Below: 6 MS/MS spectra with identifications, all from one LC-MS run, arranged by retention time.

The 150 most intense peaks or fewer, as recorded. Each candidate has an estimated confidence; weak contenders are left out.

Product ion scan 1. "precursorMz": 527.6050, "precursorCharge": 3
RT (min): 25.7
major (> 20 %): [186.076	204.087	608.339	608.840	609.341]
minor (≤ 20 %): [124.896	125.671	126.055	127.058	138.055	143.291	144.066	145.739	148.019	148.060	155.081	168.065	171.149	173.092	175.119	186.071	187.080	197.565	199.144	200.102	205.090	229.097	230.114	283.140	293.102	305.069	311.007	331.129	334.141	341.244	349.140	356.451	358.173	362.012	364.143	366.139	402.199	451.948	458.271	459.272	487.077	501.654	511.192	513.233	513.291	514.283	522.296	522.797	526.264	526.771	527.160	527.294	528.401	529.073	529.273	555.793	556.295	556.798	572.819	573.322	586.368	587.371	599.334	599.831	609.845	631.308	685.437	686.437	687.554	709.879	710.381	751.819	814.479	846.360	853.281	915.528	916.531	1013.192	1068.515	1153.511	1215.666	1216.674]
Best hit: ATQTEVKPSVR plus O-linked sugar of composition HexNAc1Hex1 (+365.132 Da), site not determined, probability 90%
Explained peaks:
y1: 175.119
y4: 458.271
y5: 586.368
y6: 685.437
y7: 814.479
y8: 915.528
y9++: 522.296
y10++: 572.819
b2: 173.092
b4: 402.199
y9-H2O++: 513.291
b2-H2O: 155.081
b3-H2O: 283.140
b5-H2O: 513.233
oxonium HexNAc fragment: 138.055
oxonium HexNAc fragment: 144.066
oxonium HexNAc-2H2O: 168.065
oxonium HexNAc-H2O: 186.076
oxonium HexNAc: 204.087
oxonium HexHexNAc: 366.139
Y0++: 608.339
Y1++: 709.879
Y0: 1215.666
internal TQ: 230.114
oxonium HexNAc-H2O 13C: 187.080
oxonium HexNAc 13C: 205.090
y4 13C: 459.272
y9++ 13C: 522.797
y10++ 13C: 573.322
y5 13C: 587.371
Y0++ 13C: 608.840
Y0++ 13C2: 609.341
Y0++ 13C3: 609.845
y6 13C: 686.437
Y1++ 13C: 710.381
y8 13C: 916.531
Y0 13C: 1216.674

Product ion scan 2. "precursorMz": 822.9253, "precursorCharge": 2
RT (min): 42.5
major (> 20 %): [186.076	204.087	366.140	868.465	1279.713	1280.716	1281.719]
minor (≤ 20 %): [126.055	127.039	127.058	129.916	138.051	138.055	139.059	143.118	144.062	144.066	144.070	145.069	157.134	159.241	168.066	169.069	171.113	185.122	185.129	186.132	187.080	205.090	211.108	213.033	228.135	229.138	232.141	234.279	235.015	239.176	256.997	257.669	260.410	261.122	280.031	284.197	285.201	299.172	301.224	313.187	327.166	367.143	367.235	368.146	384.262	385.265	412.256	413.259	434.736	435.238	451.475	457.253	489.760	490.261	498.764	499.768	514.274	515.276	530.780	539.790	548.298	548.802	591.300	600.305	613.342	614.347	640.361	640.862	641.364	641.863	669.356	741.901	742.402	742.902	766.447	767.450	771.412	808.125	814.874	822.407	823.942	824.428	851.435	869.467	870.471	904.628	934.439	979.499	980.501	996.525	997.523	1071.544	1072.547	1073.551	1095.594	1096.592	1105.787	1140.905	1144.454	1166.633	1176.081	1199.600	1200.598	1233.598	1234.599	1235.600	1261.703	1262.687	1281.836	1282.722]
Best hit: IAVQPGT[Glycan:O-HexNAc1Hex1]VGPQGR, probability 90%
Explained peaks:
y2: 232.141
y4: 457.253
y5: 514.274
y6: 613.342
y8: 771.412
y9: 868.465
y9++: 434.736
y10: 996.525
y10++: 498.764
y11: 1095.594
b2: 185.129
b3: 284.197
b4: 412.256
b8: 766.447
y9-NH3: 851.435
y10-NH3: 979.499
y10-H2O++: 489.760
a2: 157.134
a4: 384.262
oxonium HexNAc fragment: 138.055
oxonium HexNAc fragment: 144.066
oxonium HexNAc-2H2O: 168.066
oxonium HexNAc-H2O: 186.076
oxonium HexNAc: 204.087
oxonium HexHexNAc: 366.140
Y0++: 640.361
Y1++: 741.901
Y0: 1279.713
internal AV-CO: 143.118
internal AV: 171.113
internal VQ: 228.135
internal AVQ: 299.172
oxonium HexNAc fragment 13C: 139.059
oxonium HexNAc fragment 13C: 145.069
oxonium HexNAc-2H2O 13C: 169.069
b2 13C: 186.132
oxonium HexNAc-H2O 13C: 187.080
oxonium HexNAc 13C: 205.090
internal VQ 13C: 229.138
b3 13C: 285.201
oxonium HexHexNAc 13C: 367.143
oxonium HexHexNAc 13C2: 368.146
a4 13C: 385.265
b4 13C: 413.259
y9++ 13C: 435.238
y10-H2O++ 13C: 490.261
y5 13C: 515.276
y6 13C: 614.347
Y0++ 13C: 640.862
Y0++ 13C2: 641.364
Y0++ 13C3: 641.863
Y1++ 13C: 742.402
Y1++ 13C2: 742.902
b8 13C: 767.450
y9 13C: 869.467
y9 13C2: 870.471
y10-NH3 13C: 980.501
y10 13C: 997.523
y11 13C: 1096.592
Y0 13C: 1280.716
Y0 13C2: 1281.719
Y0 13C3: 1282.722

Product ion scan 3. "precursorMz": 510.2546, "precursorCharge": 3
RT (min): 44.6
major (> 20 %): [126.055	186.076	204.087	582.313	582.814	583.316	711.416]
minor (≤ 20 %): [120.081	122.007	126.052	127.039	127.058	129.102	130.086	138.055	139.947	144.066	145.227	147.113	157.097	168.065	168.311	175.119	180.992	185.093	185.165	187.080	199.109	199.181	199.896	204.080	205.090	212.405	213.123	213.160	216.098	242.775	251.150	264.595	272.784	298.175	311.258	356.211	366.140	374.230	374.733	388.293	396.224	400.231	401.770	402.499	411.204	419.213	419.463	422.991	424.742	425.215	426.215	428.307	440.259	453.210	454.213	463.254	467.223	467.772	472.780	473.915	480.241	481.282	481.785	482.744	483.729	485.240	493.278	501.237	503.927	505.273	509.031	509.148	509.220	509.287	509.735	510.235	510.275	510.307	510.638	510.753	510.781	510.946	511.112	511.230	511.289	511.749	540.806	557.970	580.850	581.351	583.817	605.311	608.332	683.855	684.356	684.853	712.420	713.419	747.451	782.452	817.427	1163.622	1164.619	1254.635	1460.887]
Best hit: SDLHPTLPAGR and O-linked sugar of composition HexNAc1Hex1 (+365.132 Da), position not fixed by the fragments, probability 90%
Explained peaks:
y1: 175.119
y4: 400.231
y7: 711.416
y7++: 356.211
y8++: 424.742
y9++: 481.282
b4: 453.210
a4: 425.215
oxonium HexNAc fragment: 138.055
oxonium HexNAc fragment: 144.066
oxonium HexNAc-2H2O: 168.065
oxonium HexNAc-H2O: 186.076
oxonium HexNAc: 204.087
oxonium HexHexNAc: 366.140
Y0++: 582.313
Y1++: 683.855
Y0: 1163.622
internal PT: 199.109
internal LH: 251.150
oxonium HexNAc-H2O 13C: 187.080
oxonium HexNAc 13C: 205.090
a4 13C: 426.215
b4 13C: 454.213
y9++ 13C: 481.785
Y0++ 13C: 582.814
Y0++ 13C2: 583.316
Y0++ 13C3: 583.817
Y1++ 13C: 684.356
Y1++ 13C2: 684.853
y7 13C: 712.420
y7 13C2: 713.419
Y0 13C: 1164.619

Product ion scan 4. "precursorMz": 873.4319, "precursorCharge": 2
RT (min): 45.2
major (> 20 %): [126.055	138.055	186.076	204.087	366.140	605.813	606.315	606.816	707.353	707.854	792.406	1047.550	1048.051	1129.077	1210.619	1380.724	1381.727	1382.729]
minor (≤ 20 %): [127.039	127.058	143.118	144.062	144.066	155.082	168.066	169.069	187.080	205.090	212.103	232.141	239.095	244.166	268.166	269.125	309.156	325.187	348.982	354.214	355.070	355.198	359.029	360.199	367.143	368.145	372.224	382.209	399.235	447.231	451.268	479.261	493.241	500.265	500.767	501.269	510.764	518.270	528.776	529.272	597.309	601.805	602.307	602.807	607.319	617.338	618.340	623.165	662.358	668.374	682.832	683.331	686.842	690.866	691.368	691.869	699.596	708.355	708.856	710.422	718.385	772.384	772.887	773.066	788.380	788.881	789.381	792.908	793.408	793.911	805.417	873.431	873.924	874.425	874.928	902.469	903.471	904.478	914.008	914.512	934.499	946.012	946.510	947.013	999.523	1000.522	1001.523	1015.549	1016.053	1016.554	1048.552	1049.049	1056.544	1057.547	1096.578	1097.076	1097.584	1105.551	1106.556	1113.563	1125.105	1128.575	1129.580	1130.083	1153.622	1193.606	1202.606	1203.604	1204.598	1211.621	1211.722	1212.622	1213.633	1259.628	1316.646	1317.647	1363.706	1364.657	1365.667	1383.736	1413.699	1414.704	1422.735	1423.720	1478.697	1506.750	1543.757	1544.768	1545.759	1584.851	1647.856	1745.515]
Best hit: GLPGGPPSTVASGAGR with O-linked sugar of composition HexNAc1Hex1 (+365.132 Da); the site is not settled, probability 90%
Explained peaks:
y2: 232.141
y4: 360.199
y5: 447.231
y6: 518.270
y7: 617.338
y8: 718.385
y9: 805.417
y10: 902.469
y11: 999.523
y11++: 500.265
y12: 1056.544
y12++: 528.776
y13: 1113.563
y14: 1210.619
y14++: 605.813
y15++: 662.358
b4: 325.187
b5: 382.209
b6: 479.261
b11: 934.499
a2: 143.118
a5: 354.214
a6: 451.268
oxonium HexNAc fragment: 138.055
oxonium HexNAc fragment: 144.066
oxonium HexNAc-2H2O: 168.066
oxonium HexNAc-H2O: 186.076
oxonium HexNAc: 204.087
oxonium HexHexNAc: 366.140
Y0++: 690.866
Y1++: 792.406
Y0: 1380.724
prec++: 873.431
internal PG: 155.082
internal PGG: 212.103
internal LPG: 268.166
internal PGGP: 309.156
internal PGGPPS: 493.241
oxonium HexNAc-2H2O 13C: 169.069
oxonium HexNAc-H2O 13C: 187.080
oxonium HexNAc 13C: 205.090
oxonium HexHexNAc 13C: 367.143
oxonium HexHexNAc 13C2: 368.145
y11++ 13C: 500.767
y11++ 13C2: 501.269
y14++ 13C: 606.315
y14++ 13C2: 606.816
y14++ 13C3: 607.319
y7 13C: 618.340
Y0++ 13C: 691.368
Y0++ 13C2: 691.869
Y1++ 13C: 792.908
Y1++ 13C2: 793.408
Y1++ 13C3: 793.911
y10 13C: 903.471
y10 13C2: 904.478
y11 13C: 1000.522
y11 13C2: 1001.523
y12 13C: 1057.547
y14 13C: 1211.621
y14 13C2: 1212.622
y14 13C3: 1213.633
Y0 13C: 1381.727
Y0 13C2: 1382.729
Y0 13C3: 1383.736

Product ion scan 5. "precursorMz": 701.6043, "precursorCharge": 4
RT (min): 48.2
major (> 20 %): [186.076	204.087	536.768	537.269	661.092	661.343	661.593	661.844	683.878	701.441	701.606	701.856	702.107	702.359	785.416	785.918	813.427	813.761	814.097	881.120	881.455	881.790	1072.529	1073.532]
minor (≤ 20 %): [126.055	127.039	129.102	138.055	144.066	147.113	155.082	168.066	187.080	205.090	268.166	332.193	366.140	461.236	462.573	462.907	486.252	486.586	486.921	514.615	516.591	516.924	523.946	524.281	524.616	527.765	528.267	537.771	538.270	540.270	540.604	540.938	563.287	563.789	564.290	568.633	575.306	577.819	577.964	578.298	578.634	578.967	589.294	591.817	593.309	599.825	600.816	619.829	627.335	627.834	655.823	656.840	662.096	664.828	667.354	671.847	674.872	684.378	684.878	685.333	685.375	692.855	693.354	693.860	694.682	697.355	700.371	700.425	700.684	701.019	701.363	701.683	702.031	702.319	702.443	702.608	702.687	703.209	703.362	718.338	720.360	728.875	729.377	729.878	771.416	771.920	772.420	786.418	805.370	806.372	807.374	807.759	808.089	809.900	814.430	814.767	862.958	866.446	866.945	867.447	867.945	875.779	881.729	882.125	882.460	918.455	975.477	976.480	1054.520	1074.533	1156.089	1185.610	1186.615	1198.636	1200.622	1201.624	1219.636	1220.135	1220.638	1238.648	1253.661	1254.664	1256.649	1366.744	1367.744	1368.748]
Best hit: KSSSSRTPLTHALPGLSEQEGQK, carrying O-linked sugar of composition HexNAc1Hex1 (+365.132 Da) at an undetermined site, probability 90%
Explained peaks:
y1: 147.113
y3: 332.193
y4: 461.236
y5: 589.294
y6: 718.338
y7: 805.370
y8: 918.455
y9: 975.477
y10: 1072.529
y10++: 536.768
y11: 1185.610
y11++: 593.309
y12: 1256.649
y13++: 697.355
y22++++: 578.298
b11++: 591.817
b12: 1253.661
b12++: 627.335
b13: 1366.744
b13++: 683.878
y1-H2O: 129.102
y10-H2O: 1054.520
y10-H2O++: 527.765
y12-H2O: 1238.648
y12-H2O++: 619.829
b8-H2O: 813.427
b13-H2O++: 674.872
oxonium HexNAc fragment: 138.055
oxonium HexNAc fragment: 144.066
oxonium HexNAc-2H2O: 168.066
oxonium HexNAc-H2O: 186.076
oxonium HexNAc: 204.087
oxonium HexHexNAc: 366.140
Y1++++: 661.092
Y1+++: 881.120
Y0++: 1219.636
prec++++: 701.606
internal PG: 155.082
internal LPG: 268.166
oxonium HexNAc-H2O 13C: 187.080
oxonium HexNAc 13C: 205.090
y10-H2O++ 13C: 528.267
y10++ 13C: 537.269
y10++ 13C2: 537.771
y10++ 13C3: 538.270
b12++ 13C: 627.834
Y1++++ 13C: 661.343
Y1++++ 13C2: 661.593
Y1++++ 13C3: 661.844
b13++ 13C: 684.378
b13++ 13C2: 684.878
b13++ 13C3: 685.375
prec++++ 13C: 701.856
prec++++ 13C2: 702.107
prec++++ 13C3: 702.359
y7 13C: 806.372
y7 13C2: 807.374
b8-H2O 13C: 814.430
Y1+++ 13C: 881.455
Y1+++ 13C2: 881.790
Y1+++ 13C3: 882.125
y9 13C: 976.480
y10 13C: 1073.532
y10 13C2: 1074.533
y11 13C: 1186.615
Y0++ 13C: 1220.135
Y0++ 13C2: 1220.638
b12 13C: 1254.664
b13 13C: 1367.744
b13 13C2: 1368.748

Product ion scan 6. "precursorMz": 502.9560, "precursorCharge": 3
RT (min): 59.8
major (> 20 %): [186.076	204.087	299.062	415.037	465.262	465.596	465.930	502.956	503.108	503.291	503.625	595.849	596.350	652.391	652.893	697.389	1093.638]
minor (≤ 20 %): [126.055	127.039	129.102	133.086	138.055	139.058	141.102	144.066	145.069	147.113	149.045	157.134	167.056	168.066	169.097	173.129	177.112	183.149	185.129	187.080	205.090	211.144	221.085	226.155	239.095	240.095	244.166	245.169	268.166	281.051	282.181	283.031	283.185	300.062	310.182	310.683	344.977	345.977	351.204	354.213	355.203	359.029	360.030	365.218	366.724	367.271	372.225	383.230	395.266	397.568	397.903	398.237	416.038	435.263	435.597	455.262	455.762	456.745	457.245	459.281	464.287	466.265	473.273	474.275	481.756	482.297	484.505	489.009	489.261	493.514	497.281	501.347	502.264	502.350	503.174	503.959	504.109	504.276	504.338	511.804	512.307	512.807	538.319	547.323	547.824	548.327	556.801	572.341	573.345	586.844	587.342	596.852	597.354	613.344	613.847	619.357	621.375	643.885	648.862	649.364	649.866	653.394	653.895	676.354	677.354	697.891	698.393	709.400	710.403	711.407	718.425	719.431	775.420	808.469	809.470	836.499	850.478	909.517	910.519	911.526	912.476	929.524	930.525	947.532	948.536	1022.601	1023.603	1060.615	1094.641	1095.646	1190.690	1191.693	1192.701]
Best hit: LPALTVHVTQPK with O-linked sugar of composition HexNAc1 (+203.079 Da); the site is not settled, probability 90%
Explained peaks:
y1: 147.113
y2: 244.166
y3: 372.225
y4: 473.273
y5: 572.341
y6: 709.400
y6++: 355.203
y7: 808.469
y8: 909.517
y8++: 455.262
y9: 1022.601
y9++: 511.804
y10: 1093.638
y10++: 547.323
y10+++: 365.218
y11: 1190.690
y11++: 595.849
y11+++: 397.568
b2: 211.144
b3: 282.181
b4: 395.266
b7++: 366.724
b10: 1060.615
y1-H2O: 129.102
y2-H2O: 226.155
y3-H2O: 354.213
y10-H2O++: 538.319
y11-H2O++: 586.844
a2: 183.149
a4: 367.271
oxonium HexNAc fragment: 138.055
oxonium HexNAc fragment: 144.066
oxonium HexNAc-2H2O: 168.066
oxonium HexNAc-H2O: 186.076
oxonium HexNAc: 204.087
Y0+++: 435.263
Y0++: 652.391
prec+++: 502.956
internal PA-CO: 141.102
internal AL-CO: 157.134
internal PA: 169.097
internal AL: 185.129
internal PALT: 383.230
internal PALTV: 482.297
internal PALTVH: 619.357
oxonium HexNAc fragment 13C: 139.058
oxonium HexNAc fragment 13C: 145.069
oxonium HexNAc-H2O 13C: 187.080
oxonium HexNAc 13C: 205.090
y2 13C: 245.169
b3 13C: 283.185
y11+++ 13C: 397.903
y11+++ 13C2: 398.237
Y0+++ 13C: 435.597
y8++ 13C: 455.762
y4 13C: 474.275
prec+++ 13C: 503.291
prec+++ 13C2: 503.625
prec+++ 13C3: 503.959
y9++ 13C: 512.307
y9++ 13C2: 512.807
y10++ 13C: 547.824
y10++ 13C2: 548.327
y5 13C: 573.345
y11-H2O++ 13C: 587.342
y11++ 13C: 596.350
y11++ 13C2: 596.852
y11++ 13C3: 597.354
Y0++ 13C: 652.893
Y0++ 13C2: 653.394
Y0++ 13C3: 653.895
y6 13C: 710.403
y6 13C2: 711.407
y7 13C: 809.470
y8 13C: 910.519
y8 13C2: 911.526
y9 13C: 1023.603
y10 13C: 1094.641
y10 13C2: 1095.646
y11 13C: 1191.693
y11 13C2: 1192.701

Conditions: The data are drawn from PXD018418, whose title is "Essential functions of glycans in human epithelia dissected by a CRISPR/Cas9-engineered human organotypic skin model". The sample derives from Homo sapiens. Human N/TERT-1 keratinocytes, used to build CRISPR/Cas9-engineered organotypic skin tissues, were profiled for O-GalNAc glycoproteome. Digests were desialylated, enriched by Jacalin lectin weak affinity chromatography and fractionated at high pH before ETD/HCD analysis. Conditions of this sample: run type: fraction series; strain: N/TERT-1 keratinocytes; material: cells; medium: Keratinocyte Serum-free Medium; extract: Jacalin LWAC O-GalNAc glycopeptide enrichment after neuraminidase; fraction: high pH fraction 3. Digestion protease: trypsin. Measurements were performed with Orbitrap Fusion Lumos as the instrument.